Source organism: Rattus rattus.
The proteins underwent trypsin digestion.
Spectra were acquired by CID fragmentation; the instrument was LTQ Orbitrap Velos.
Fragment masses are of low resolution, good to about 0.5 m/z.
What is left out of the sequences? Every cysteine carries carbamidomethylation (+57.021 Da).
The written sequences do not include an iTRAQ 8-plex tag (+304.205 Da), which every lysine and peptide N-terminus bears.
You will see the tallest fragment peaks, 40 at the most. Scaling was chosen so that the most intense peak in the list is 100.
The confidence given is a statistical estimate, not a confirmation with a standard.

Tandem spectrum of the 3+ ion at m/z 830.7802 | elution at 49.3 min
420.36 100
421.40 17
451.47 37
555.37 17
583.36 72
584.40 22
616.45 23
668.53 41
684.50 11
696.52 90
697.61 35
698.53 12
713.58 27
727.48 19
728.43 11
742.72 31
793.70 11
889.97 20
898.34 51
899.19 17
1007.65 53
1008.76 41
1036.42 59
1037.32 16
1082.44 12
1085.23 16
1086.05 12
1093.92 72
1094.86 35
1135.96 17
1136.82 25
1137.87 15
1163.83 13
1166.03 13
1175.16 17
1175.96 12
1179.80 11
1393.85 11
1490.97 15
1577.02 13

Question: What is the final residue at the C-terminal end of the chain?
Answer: Lysine, i.e. K.

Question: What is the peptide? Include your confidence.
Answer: DYIPVDQEELRDYVK
Match confidence: 99%
Close rivals: none in contention

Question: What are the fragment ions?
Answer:
420.36 b1
696.52 b3
583.36 b2
1036.42 y14²⁺
1007.65 b6
898.34 y12²⁺
668.53 a3
1008.76 b6 13C
451.47 y1
742.72 y9²⁺
713.58 y3
584.40 b2 13C
555.37 a2
421.40 b1 13C
1393.85 b9
793.70 b4

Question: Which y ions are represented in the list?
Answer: y1, y3, y9, y12 and y14.

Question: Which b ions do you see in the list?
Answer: b1, b2, b3, b4, b6 and b9.

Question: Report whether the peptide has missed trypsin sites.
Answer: 1: after R11.